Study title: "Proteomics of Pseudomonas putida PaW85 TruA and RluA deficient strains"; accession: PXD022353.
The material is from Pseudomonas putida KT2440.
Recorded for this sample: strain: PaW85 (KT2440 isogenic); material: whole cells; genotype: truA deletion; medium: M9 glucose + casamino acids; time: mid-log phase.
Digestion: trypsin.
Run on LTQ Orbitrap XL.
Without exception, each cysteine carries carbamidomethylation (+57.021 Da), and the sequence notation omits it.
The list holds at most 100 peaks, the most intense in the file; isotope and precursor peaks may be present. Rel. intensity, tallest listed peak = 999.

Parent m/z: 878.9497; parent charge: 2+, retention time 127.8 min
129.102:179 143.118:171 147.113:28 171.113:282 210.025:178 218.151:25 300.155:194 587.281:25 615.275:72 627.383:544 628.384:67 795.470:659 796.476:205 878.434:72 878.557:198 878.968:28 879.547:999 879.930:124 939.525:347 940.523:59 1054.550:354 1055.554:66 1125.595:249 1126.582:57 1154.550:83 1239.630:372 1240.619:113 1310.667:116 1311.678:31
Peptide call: GIEFANADGSPAPAQLAK
Assignment confidence: 0.99
Other contenders: none close
PTMs: none | Molecular formula: C77H121N21O26 | Backbone bonds with an ion: 11 of 17 | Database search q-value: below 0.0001 | Source protein: 2-aminoadipate transaminase (PP_4108, Q88FI7)
Ion assignments: 147.113 y1, 218.151 y2, 627.383 y6, 795.470 y8, 939.525 y10, 1054.550 y11, 1125.595 y12, 1239.630 y13, 1310.667 y14, 171.113 b2, 300.155 b3, 129.102 y1-H2O, 615.275 b6-NH3, 143.118 a2, 628.384 y6 M+1, 796.476 y8 M+1, 940.523 y10 M+1, 1055.554 y11 M+1, 1311.678 y14 M+1